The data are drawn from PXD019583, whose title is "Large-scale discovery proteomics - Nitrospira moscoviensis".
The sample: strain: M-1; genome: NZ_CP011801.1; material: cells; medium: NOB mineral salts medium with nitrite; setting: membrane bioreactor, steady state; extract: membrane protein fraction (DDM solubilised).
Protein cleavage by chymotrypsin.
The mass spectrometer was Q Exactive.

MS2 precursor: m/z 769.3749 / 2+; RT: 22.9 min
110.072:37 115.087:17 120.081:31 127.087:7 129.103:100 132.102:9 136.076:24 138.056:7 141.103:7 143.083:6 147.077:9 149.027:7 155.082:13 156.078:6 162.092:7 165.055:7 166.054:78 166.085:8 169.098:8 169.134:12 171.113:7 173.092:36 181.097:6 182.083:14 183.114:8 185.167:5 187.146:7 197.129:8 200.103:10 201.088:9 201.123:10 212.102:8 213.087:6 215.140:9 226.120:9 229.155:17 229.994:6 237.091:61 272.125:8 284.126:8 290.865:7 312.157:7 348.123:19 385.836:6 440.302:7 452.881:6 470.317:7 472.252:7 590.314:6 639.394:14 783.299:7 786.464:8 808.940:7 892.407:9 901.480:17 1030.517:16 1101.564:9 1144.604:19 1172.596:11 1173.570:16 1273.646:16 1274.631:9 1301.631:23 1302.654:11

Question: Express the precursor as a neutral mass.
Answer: The neutral mass is 1536.735 Da, from (m/z − 1.00728) × 2.

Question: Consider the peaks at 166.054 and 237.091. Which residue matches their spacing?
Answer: gap=71.037; residue=alanine (A); residue mass=71.037

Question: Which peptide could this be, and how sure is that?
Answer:
1. RLAVAQFDEAAEAM(ox): 99%

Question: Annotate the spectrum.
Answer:
166.05	y_1 +M(ox)
237.09	y_2 +A
440.30	b_4
639.39	b_6 +AQ
786.46	b_7 +F
901.48	b_8 +D
1030.52	b_9 +E
1101.56	b_10 +A
1172.60	b_11 +A
1301.63	b_12 +E
173.09	y_2-CH4SO
348.12	y_3-H2O
1144.60	a_11
1273.65	a_12
272.13	internal EAA
120.08	Imm-F

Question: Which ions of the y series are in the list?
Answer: y1 and y2.